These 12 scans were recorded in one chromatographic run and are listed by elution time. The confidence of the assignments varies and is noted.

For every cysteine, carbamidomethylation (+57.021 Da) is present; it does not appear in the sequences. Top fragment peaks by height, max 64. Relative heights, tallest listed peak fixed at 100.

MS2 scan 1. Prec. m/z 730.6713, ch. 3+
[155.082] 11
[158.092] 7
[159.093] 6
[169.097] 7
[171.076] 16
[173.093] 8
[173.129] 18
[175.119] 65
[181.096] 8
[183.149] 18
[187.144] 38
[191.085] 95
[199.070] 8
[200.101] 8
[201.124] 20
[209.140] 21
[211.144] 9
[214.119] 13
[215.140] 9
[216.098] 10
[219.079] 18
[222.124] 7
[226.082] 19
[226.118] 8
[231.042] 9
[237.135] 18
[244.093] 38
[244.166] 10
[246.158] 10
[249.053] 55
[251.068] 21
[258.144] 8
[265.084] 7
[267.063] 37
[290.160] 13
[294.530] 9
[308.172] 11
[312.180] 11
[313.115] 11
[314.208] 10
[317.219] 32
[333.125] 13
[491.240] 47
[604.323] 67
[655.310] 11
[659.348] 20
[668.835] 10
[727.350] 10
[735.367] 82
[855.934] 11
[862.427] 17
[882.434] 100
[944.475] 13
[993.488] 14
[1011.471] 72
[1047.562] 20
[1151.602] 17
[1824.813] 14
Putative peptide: SMNESMKNQKEFMLMNAR selected as M+1
Match probability: 80%
Next best: nothing close
Matched peaks: y1 = 175.119; y2 = 246.158; y4 = 491.240; y5 = 604.323; y6 = 735.367; y7 = 882.434; y8 = 1011.471; b2 = 219.079; b3 = 333.125; y1-NH3 = 158.092; a2 = 191.085; NE-CO internal = 216.098; NE-H2O internal = 226.082; NE internal = 244.093; KE internal = 258.144

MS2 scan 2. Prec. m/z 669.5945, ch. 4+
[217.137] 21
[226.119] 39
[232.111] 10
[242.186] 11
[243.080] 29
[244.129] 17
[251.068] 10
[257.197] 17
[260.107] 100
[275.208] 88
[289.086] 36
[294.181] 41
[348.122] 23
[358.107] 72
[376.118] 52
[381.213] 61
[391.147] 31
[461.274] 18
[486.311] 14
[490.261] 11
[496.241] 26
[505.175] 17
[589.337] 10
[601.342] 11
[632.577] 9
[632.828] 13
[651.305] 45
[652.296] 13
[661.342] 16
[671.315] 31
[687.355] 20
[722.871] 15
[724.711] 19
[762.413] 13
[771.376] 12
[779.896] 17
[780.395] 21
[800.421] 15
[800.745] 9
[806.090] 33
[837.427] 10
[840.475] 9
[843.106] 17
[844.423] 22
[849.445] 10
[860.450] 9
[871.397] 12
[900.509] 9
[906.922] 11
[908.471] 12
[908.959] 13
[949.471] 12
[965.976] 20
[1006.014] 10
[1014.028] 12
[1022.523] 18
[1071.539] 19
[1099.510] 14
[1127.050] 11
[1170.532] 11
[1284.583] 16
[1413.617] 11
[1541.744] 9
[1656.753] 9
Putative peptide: MQMLKLDKENAIDRAEQAEADKK
Match probability: 50%
Next best: MQMLKLDKENALDRAEQAEADKK - 50%
The sequence fits with Ile and with Leu.
Matched peaks (best match): y2 = 275.208; y4 = 461.274; y12 2+ = 687.355; y13 2+ = 722.871; y14 2+ = 779.896; y15 2+ = 844.423; y16 2+ = 908.471; y17 2+ = 965.976; y18 2+ = 1022.523; y19 3+ = 724.711; y20 3+ = 762.413; y21 3+ = 806.090; b2 = 260.107; b3 = 391.147; b7 = 860.450; y2-H2O = 257.197; y14-NH3 = 1541.744; y14-NH3 2+ = 771.376; b2-NH3 = 243.080; a2 = 232.111; MLKL internal = 486.311; y14 2+ isotope = 780.395

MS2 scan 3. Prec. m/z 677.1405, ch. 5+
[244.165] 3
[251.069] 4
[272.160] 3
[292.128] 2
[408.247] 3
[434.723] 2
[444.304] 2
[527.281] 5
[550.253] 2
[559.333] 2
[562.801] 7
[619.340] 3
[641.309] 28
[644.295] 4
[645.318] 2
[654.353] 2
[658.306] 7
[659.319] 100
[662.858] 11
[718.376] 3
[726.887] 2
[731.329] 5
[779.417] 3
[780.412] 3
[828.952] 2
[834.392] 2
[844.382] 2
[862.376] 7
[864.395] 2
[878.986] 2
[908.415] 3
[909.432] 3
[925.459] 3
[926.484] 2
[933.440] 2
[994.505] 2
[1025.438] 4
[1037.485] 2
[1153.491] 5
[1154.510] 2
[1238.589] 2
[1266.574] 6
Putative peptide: SRAEAESMYQIKYEELQSLAGKHGDDLRR selected as M+1
Match probability: 90%
Next best: nothing close
Calculated mass: 3379.6579 Da | Protein's organism: Homo sapiens | Stretches of unproven order: S1-E6, K12-E15, G21-K22, H23-D25, L27-R29
Matched peaks: y3 = 444.304; y4 = 559.333; y7 2+ = 434.723; y9 2+ = 527.281; y10 2+ = 562.801; y11 2+ = 619.340; y12 2+ = 662.858; y13 2+ = 726.887; b6 = 644.295; b7 = 731.329; b8 = 862.376; b9 = 1025.438; b10 = 1153.491; b11 = 1266.574; b15 2+ = 908.415; y12-NH3 2+ = 654.353; y13-NH3 2+ = 718.376; a11 = 1238.589; SLA internal = 272.160; KYEE internal = 550.253

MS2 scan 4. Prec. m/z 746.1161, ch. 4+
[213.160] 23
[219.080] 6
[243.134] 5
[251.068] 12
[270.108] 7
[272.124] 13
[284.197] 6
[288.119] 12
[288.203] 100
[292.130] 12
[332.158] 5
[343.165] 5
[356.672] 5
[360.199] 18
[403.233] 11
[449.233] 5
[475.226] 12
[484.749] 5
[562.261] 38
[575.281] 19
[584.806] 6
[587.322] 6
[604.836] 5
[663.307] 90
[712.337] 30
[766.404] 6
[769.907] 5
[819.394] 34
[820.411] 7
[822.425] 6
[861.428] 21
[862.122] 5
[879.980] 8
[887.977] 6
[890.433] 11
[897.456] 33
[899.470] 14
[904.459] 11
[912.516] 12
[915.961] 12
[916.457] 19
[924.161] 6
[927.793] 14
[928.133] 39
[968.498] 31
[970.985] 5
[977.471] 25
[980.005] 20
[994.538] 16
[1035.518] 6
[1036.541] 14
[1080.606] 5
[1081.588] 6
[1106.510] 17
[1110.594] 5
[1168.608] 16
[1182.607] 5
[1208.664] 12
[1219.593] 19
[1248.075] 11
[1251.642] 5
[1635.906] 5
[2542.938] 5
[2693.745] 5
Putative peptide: AEAESMYQIKYEELQSLAGKHGDDLR
Match probability: 99%
Next best: nothing close
Calculated mass: 2980.4237 Da | Protein's organism: Homo sapiens | Stretches of unproven order: A1-E2, E4-Q8, Y11-E12, E13-Q15, G19-K20, G22-D23, L25-R26
Matched peaks: y2 = 288.203; y3 = 403.233; y5 = 575.281; y6 = 712.337; y6 2+ = 356.672; y8 = 897.456; y8 2+ = 449.233; y9 = 968.498; y9 2+ = 484.749; y10 = 1081.588; y11 = 1168.608; y11 2+ = 584.806; y14 2+ = 769.907; y16 2+ = 915.961; y17 2+ = 980.005; y18 2+ = 1036.541; y24 3+ = 927.793; b3 = 272.124; y7-H2O = 822.425; y17-H2O 2+ = 970.985; AES-H2O internal = 270.108; AES internal = 288.119; y16 2+ isotope = 916.457; y24 3+ isotope = 928.133

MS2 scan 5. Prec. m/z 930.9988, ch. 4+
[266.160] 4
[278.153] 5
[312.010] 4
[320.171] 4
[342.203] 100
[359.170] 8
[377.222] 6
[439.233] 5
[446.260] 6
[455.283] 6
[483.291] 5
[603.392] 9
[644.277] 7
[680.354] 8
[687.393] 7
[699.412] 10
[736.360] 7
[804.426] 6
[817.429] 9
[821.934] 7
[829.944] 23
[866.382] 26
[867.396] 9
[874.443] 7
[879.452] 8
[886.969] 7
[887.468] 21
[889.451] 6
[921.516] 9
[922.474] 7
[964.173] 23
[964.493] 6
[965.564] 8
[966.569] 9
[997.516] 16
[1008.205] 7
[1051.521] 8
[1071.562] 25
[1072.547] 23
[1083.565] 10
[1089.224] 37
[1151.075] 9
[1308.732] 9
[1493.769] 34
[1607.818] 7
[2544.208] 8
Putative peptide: IVEIPFNSTNKYQLSIHKNPNTSEPQHLLVMK selected as M+1
Match probability: 90%
Next best: nothing close
Calculated mass: 3718.9505 Da | Protein's organism: Homo sapiens | Stretches of unproven order: I1-E3, P5-F6, N7-K18, P20-E24, P25-H27, M31-K32
Matched peaks: y2 = 278.153; y3 = 377.222; y5 = 603.392; y8 = 965.564; y8 2+ = 483.291; y13 = 1493.769; y14 = 1607.818; y14 2+ = 804.426; y28 3+ = 1089.224; b3 = 342.203; b4 = 455.283; b6 = 699.412; PFN internal = 359.170; y8 isotope = 966.569

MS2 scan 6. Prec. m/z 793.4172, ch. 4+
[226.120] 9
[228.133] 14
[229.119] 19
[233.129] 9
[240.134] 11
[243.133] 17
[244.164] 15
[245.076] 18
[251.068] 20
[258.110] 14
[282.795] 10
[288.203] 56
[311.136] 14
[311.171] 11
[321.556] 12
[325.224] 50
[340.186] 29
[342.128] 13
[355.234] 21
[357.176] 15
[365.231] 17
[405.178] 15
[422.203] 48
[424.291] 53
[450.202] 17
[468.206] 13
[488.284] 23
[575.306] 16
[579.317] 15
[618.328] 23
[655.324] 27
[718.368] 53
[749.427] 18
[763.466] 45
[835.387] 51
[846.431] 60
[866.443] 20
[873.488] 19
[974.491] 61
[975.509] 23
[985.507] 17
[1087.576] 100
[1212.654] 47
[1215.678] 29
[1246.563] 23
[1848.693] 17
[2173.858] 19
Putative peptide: AASGYPVKVPLEVQEADEAKLQQTEAELR selected as M+1
Match probability: 90%
Next best: nothing close
Calculated mass: 3168.6303 Da | Protein's organism: Homo sapiens | Stretches of unproven order: A1-Y5, P6-V9, P10-E12, V13-A19, T24-E25, A26-E27, L28-R29
Matched peaks: y2 = 288.203; y4 = 488.284; y6 = 718.368; y7 = 846.431; y8 = 974.491; y9 = 1087.576; y10 = 1215.678; b5 = 450.202; b9 = 873.488; b12 = 1212.654; a5 = 422.203; PVK internal = 325.224; PLE internal = 340.186; EVQ internal = 357.176; SGYP internal = 405.178; PVKV internal = 424.291

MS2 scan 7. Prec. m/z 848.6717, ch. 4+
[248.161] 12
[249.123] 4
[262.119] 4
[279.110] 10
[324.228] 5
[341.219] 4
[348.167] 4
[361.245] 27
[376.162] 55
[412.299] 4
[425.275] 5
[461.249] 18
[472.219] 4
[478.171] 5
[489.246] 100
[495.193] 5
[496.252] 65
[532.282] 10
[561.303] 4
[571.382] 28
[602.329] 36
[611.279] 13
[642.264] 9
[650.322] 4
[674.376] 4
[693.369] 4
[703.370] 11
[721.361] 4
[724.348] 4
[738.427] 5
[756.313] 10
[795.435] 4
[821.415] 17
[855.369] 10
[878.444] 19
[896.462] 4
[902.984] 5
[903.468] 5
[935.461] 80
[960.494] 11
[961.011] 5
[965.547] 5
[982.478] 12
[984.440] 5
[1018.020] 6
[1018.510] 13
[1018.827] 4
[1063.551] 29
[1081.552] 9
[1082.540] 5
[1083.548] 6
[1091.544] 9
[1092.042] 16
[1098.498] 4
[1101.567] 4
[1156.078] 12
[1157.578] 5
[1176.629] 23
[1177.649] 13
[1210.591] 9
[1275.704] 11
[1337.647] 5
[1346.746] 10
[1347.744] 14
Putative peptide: ILNN[Deamidated]GHAFNVEFDDSQDKAVLKGGPLDGTYR
Match probability: 95%
Next best: nothing close
Calculated mass: 3390.6480 Da | Protein's organism: Homo sapiens | Stretches of unproven order: I1-N3, N4-H6, F8-N9, S15-Q16, D17-K18, P25-L26, G28-T29, Y30-R31
Matched peaks: y4 = 496.252; y5 = 611.279; y7 = 821.415; y8 = 878.444; y9 = 935.461; y10 = 1063.551; y10 2+ = 532.282; y11 = 1176.629; y12 = 1275.704; y13 = 1346.746; y15 2+ = 795.435; y17 2+ = 902.984; y17 3+ = 602.329; y18 2+ = 960.494; y19 2+ = 1018.020; y20 2+ = 1091.544; y21 2+ = 1156.078; b3 = 341.219; b6 = 650.322; b7 = 721.361; b9 = 982.478; b10 = 1081.552; b11 = 1210.591; b29 3+ = 1018.827; y20-H2O 2+ = 1082.540; a7 = 693.369; FN internal = 262.119; y20 2+ isotope = 1092.042; y13 isotope = 1347.744

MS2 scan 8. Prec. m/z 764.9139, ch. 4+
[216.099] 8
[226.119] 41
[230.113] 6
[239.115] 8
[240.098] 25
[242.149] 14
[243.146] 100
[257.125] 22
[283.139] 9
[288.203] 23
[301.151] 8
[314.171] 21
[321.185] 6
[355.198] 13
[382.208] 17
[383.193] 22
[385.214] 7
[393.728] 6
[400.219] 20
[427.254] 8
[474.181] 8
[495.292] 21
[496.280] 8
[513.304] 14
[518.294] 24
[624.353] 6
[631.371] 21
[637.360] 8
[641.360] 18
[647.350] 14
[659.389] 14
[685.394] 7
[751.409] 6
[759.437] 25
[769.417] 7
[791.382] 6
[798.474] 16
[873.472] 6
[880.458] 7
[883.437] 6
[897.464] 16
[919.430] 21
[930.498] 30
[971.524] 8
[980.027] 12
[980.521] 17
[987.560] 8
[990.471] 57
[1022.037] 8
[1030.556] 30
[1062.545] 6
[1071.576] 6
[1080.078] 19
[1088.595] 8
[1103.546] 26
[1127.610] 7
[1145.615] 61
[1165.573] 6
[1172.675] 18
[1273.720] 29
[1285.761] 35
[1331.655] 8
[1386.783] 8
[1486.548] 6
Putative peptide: QTAVLQQQVTVNTEELKGTEVQLTELR selected as M+1
Match probability: 90%
Next best: nothing close
Calculated mass: 3054.6197 Da | Protein's organism: Homo sapiens | Stretches of unproven order: Q1-T2, T13-E15, E20-V21, T24-E25, L26-R27
Matched peaks: y2 = 288.203; y4 = 518.294; y5 = 631.371; y6 = 759.437; y8 = 987.560; y9 = 1088.595; y10 = 1145.615; y11 = 1273.720; y11 2+ = 637.360; y12 = 1386.783; y15 2+ = 873.472; y16 2+ = 930.498; y17 2+ = 980.027; y18 2+ = 1030.556; y19 2+ = 1080.078; b2 = 230.113; b3 = 301.151; b4 = 400.219; b5 = 513.304; b6 = 641.360; b7 = 769.417; b8 = 897.464; y9-NH3 = 1071.576; y10-H2O = 1127.610; y12-NH3 2+ = 685.394; y17-NH3 2+ = 971.524; y18-NH3 2+ = 1022.037; b3-H2O = 283.139; b4-H2O = 382.208; b4-NH3 = 383.193; b5-H2O = 495.292; b5-NH3 = 496.280; b7-H2O = 751.409; b8-NH3 = 880.458; NT internal = 216.099; LQ internal = 242.149; QQ internal = 257.125; NTEE internal = 474.181; y17 2+ isotope = 980.521

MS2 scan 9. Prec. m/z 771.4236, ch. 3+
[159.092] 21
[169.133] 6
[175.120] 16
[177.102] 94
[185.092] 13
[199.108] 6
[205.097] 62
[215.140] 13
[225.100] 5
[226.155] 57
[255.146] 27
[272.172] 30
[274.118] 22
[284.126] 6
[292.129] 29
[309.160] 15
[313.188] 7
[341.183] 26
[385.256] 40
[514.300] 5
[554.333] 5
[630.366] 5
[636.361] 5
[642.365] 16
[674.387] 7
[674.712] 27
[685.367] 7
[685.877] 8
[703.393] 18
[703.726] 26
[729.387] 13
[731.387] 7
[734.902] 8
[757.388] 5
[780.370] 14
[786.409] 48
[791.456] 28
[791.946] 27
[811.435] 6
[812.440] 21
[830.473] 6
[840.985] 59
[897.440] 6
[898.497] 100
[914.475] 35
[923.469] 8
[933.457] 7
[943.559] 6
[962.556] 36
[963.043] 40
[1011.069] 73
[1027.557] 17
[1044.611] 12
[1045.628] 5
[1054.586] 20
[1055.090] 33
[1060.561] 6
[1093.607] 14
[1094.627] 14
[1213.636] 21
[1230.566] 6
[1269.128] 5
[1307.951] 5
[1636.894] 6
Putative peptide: GFSPKDVLVRWLQGSQELPR
Match probability: 99%
Next best: nothing close
Calculated mass: 2311.2437 Da | Stretches of unproven order: G1-F2
Matched peaks: y1 = 175.120; y2 = 272.172; y3 = 385.256; y4 = 514.300; y5 = 642.365; y6 = 729.387; y7 = 786.409; y8 = 914.475; y9 = 1027.557; y10 = 1213.636; y11 2+ = 685.367; y12 2+ = 734.902; y13 2+ = 791.456; y14 2+ = 840.985; y15 2+ = 898.497; y16 2+ = 962.556; y17 2+ = 1011.069; y17 3+ = 674.387; y18 2+ = 1054.586; y18 3+ = 703.393; b2 = 205.097; b3 = 292.129; y2-NH3 = 255.146; y8-NH3 = 897.440; b3-H2O = 274.118; b19-H2O 2+ = 1060.561; a2 = 177.102; SP internal = 185.092; PK internal = 226.155; SPK internal = 313.188; PKD internal = 341.183; imm. W = 159.092; y18 3+ isotope = 703.726; y18 2+ isotope = 1055.090

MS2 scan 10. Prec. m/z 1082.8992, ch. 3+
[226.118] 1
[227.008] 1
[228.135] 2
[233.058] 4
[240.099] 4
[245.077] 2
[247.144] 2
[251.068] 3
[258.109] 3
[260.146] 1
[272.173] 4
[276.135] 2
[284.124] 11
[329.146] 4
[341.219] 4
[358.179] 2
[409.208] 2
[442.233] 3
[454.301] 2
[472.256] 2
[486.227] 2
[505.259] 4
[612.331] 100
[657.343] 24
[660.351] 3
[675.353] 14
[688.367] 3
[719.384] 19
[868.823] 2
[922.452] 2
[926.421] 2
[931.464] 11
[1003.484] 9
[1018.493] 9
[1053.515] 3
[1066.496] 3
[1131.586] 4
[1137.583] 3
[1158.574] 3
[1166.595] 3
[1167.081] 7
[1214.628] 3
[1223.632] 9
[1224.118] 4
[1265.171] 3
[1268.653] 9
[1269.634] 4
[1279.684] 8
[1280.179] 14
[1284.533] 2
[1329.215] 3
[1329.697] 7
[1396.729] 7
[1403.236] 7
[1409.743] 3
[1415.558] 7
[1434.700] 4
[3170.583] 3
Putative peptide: LAEQFVLLN[Deamidated]LVYETTDKHLSPDGQYVPR
Match probability: 90%
Next best: nothing close
Calculated mass: 3245.6608 Da | Protein's organism: Homo sapiens | Stretches of unproven order: L1-Q4, N9-V11, Y12-D16, P21-D22, G23-V26, P27-R28
Matched peaks: y2 = 272.173; y6 = 719.384; y8 = 931.464; y9 = 1018.493; y10 = 1131.586; y11 = 1268.653; y12 = 1396.729; y17 2+ = 1003.484; y20 2+ = 1167.081; y21 2+ = 1223.632; y22 2+ = 1280.179; y23 2+ = 1329.697; y24 2+ = 1403.236; b4 = 442.233; b6 = 688.367; y20-NH3 2+ = 1158.574; y21-H2O 2+ = 1214.628; AEQ internal = 329.146

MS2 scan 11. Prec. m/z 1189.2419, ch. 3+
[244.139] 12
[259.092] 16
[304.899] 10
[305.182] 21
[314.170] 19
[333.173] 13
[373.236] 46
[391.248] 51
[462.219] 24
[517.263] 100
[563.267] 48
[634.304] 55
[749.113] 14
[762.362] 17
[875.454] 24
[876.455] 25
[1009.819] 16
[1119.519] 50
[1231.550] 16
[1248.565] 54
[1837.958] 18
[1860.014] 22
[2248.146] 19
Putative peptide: [Acetyl]-SKRALETQMEEMKTQLEELEDELQATEDAK
Match probability: 90%
Next best: nothing close
Calculated mass: 3564.6811 Da | Protein's organism: Homo sapiens | Stretches of unproven order: S1-L19, D21-E22, D28-K30
Matched peaks: y3 = 333.173; y4 = 462.219; y5 = 563.267; y6 = 634.304; y7 = 762.362; y8 = 875.454; y10 = 1119.519; y11 = 1248.565; EE internal = 259.092; ALE internal = 314.170; y8 isotope = 876.455

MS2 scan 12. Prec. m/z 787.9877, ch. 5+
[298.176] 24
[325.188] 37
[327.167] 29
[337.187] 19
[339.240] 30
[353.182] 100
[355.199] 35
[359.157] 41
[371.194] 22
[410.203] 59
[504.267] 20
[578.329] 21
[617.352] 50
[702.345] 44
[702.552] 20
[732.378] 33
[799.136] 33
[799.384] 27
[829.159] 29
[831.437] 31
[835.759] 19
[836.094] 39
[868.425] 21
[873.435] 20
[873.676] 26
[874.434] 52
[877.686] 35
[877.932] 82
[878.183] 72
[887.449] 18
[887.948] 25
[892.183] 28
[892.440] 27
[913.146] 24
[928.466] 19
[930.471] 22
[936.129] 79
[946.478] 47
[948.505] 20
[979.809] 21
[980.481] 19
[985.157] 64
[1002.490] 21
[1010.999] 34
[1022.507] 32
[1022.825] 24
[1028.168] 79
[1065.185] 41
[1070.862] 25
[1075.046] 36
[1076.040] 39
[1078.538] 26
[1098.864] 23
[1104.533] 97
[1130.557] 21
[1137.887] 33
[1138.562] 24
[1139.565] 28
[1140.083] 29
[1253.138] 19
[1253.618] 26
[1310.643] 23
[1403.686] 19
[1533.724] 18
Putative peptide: EQLGPVTQEFWDNLEKETEGLRQEMSKDLEEVK selected as M+1
Match probability: 85%
Next best: nothing close
Calculated mass: 3933.8942 Da | Protein's organism: Homo sapiens | Stretches of unproven order: E1-L3, G4-V6, N13-L14, T18-E19, G20-E24, M25-K27, E30-K33
Matched peaks: y4 = 504.267; y5 = 617.352; y6 = 732.378; y9 = 1078.538; y14 2+ = 831.437; y16 2+ = 946.478; y17 2+ = 1010.999; y18 2+ = 1075.046; y19 2+ = 1139.565; y21 2+ = 1253.138; y21 3+ = 835.759; y22 2+ = 1310.643; y23 2+ = 1403.686; y23 3+ = 936.129; y24 3+ = 985.157; y25 3+ = 1028.168; y26 3+ = 1070.862; y27 3+ = 1104.533; b3 = 371.194; y8-NH3 = 930.471; y15-NH3 2+ = 887.449; y17-NH3 2+ = 1002.490; y19-H2O 2+ = 1130.557; b3-H2O = 353.182; b4-H2O = 410.203; PVT internal = 298.176; GPVT internal = 355.199; TQE internal = 359.157; PVTQEF internal = 702.345; y21 3+ isotope = 836.094; y15-NH3 2+ isotope = 887.948

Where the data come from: Sampled organism(s): Homo sapiens. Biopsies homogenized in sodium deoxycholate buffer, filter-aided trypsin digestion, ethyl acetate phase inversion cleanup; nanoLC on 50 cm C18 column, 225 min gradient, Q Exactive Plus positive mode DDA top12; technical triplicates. Proteins were cut into peptides with trypsin. Fragmentation technique: HCD.